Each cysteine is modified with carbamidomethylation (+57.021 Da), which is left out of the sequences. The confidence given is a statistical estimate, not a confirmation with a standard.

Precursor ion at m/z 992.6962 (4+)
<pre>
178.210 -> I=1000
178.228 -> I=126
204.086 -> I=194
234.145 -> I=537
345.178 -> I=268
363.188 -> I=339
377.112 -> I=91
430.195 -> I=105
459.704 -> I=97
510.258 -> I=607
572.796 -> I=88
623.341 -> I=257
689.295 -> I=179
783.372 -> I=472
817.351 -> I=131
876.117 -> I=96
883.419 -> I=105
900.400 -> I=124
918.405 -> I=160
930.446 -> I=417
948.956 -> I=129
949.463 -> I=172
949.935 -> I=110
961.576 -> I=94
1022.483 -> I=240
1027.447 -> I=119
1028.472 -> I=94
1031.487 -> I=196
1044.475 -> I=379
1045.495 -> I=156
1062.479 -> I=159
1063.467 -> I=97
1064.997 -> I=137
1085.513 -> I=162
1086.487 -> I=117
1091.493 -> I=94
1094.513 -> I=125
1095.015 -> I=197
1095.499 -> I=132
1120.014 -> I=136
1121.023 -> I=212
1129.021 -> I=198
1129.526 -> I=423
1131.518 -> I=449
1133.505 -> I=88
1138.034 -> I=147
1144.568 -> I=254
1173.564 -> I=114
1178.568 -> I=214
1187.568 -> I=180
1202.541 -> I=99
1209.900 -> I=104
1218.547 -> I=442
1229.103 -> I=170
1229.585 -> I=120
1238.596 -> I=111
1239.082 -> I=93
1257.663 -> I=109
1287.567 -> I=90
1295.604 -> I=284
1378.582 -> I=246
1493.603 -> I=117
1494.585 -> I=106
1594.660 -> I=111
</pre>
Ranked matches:
* DKADCVQTLLLDQQHMFGSSVTDCSSNFCLFESK (prob. 0.98)
Modifications: only the fixed ones
Chemical formula: C167H259N45O59S4
Explained intensity: 72%
Cleavages seen: 23 of 33
Protein: Serotransferrin (TF, A0A5K1UJL3)
Protein positions: 611-644
Species: Macaca mulatta
Precursor neutral mass: 3966.756 Da
Fragment ions:
y2	234.15
y3	363.19
y4	510.26
y5	623.34
y6	783.37
y7	930.45
y8	1044.48
y9	1131.52
y10	1218.55
y11	1378.58
y12	1493.60
y13	1594.66
b4	430.20
b6	689.30
b7	817.35
b8	918.41
b8 2+	459.70
b9	1031.49
b10	1144.57
b10 2+	572.80
b11	1257.66
b16 2+	948.96
b17 2+	1022.48
b19 2+	1094.51
b20 2+	1138.03
b21 2+	1187.57
b23 2+	1295.60
b28 3+	1062.48
b31 3+	1202.54
y3-H2O	345.18
y8-NH3	1027.45
b8-H2O	900.40
b19-H2O 2+	1085.51
b20-H2O 2+	1129.02
b20-NH3 2+	1129.53
b21-H2O 2+	1178.57
b22-H2O 2+	1229.10
b22-NH3 2+	1229.59
int TDC	377.11
b16 2+ isotope	949.46
b19 2+ isotope	1095.02

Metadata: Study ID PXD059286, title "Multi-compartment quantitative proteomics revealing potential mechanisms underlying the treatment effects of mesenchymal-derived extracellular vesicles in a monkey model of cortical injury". Taxon: Macaca mulatta. Conditions of this sample: material: depleted plasma; health: cortical injury of primary motor cortex; time: 14 days after injury (before second infusion). The protease here was trypsin. The peptide ions were fragmented by HCD; the mass spectrometer was Orbitrap Fusion Lumos.